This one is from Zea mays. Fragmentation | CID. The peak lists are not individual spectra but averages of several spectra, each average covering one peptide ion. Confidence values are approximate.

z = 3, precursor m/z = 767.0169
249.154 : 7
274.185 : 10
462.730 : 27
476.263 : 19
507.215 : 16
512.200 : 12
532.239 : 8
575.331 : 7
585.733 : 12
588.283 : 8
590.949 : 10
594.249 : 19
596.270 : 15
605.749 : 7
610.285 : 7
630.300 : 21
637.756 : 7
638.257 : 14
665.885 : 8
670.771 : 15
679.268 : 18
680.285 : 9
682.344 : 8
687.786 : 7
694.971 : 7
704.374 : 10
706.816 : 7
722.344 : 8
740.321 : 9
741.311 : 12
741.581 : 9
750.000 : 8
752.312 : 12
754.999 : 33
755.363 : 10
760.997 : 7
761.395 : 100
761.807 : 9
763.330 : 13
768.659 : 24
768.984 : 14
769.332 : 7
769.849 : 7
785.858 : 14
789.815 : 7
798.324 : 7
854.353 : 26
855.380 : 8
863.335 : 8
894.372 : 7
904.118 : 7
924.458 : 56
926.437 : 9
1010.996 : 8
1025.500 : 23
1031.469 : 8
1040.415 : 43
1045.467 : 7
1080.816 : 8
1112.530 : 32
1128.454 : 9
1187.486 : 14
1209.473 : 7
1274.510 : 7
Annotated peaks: y4 476.263, y5 575.331, y6 704.374, y7 761.395, y8 924.458, y8(2+) 462.730, y9 1025.500, y10 1112.530, y11(2+) 630.300, b7 740.321, b8 854.353, b10 1040.415, b11 1187.486, b11(2+) 594.249, b12 1274.510, b12(2+) 637.756, b15(2+) 798.324, b10-NH3(2+) 512.200, b11-NH3(2+) 585.733, b13-H2O(2+) 679.268, b15-NH3(2+) 789.815, precursor-H2O(3+) 760.997
ID: ATDDHSLNN[+0.9840]AFSTYGEVLESK
Confidence: very likely
Runners-up: ATDDHSLN[+0.9840]NAFSTYGEVLESK - long shot
The doubt is over which residue is modified.
Molecular formula: C98H147N25O39
Calculated mass: 2298.0288 Da
Matched intensity: 53%
Cleavages seen: 10 of 20